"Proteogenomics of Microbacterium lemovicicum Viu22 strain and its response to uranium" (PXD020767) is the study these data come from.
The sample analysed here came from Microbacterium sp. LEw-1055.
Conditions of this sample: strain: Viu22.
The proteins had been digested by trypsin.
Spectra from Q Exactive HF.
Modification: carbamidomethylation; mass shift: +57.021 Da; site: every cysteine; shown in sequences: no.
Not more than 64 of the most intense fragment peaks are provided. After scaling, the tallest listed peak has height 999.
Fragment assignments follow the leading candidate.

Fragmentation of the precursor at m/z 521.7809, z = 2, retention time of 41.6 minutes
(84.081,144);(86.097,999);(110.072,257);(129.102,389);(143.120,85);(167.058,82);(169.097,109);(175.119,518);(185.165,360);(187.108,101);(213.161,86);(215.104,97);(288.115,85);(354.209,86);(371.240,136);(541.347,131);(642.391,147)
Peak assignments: 175.12 -> y(1); 371.24 -> y(3); 541.35 -> y(5); 642.39 -> y(6); 215.10 -> b(2); 354.21 -> y(3)-17; 187.11 -> a(2); 86.10 -> imm. L/I
Candidate: VDDATGLPVR (confidence 99%)
Precursor error: +1.7 ppm | Matched intensity: 58% | Backbone bonds with an ion: 5 of 9 | Precursor neutral mass: 1041.547 Da